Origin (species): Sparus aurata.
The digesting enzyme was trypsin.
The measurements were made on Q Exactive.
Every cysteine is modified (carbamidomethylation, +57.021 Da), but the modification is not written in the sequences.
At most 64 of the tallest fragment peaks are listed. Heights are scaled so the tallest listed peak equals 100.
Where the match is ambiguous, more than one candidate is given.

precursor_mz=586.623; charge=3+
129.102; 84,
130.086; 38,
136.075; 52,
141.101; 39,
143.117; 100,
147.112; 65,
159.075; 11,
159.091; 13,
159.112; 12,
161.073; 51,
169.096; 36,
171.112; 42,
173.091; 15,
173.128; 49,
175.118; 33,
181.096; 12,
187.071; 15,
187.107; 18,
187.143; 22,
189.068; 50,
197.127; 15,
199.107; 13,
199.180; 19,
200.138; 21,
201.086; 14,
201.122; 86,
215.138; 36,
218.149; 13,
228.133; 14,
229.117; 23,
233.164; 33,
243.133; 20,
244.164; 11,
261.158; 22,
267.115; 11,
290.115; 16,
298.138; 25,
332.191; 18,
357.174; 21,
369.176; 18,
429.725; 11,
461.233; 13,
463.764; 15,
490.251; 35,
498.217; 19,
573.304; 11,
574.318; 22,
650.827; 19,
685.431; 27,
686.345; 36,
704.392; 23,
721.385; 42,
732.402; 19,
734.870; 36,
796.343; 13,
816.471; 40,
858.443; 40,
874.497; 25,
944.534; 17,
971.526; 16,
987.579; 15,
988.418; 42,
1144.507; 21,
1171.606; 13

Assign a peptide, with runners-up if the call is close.
- GMTPAEAEIHFLENAK [very high]

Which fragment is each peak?
- 129.102: y1-H2O
- 130.086: y1-NH3
- 147.112: y1
- 161.073: a2
- 189.068: b2
- 200.138: y2-H2O
- 201.122: y2-NH3
- 218.149: y2
- 290.115: b3
- 298.138: internal-PAE
- 332.191: y3
- 357.174: internal-LEN
- 369.176: internal-PAEA
- 429.725: y7++
- 461.233: y4
- 490.251: y13+++
- 498.217: internal-PAEAE
- 574.318: y5
- 650.827: y11++
- 686.345: y12++
- 721.385: y6
- 734.870: y13++
- 858.443: y7
- 971.526: y8
- 1171.606: y10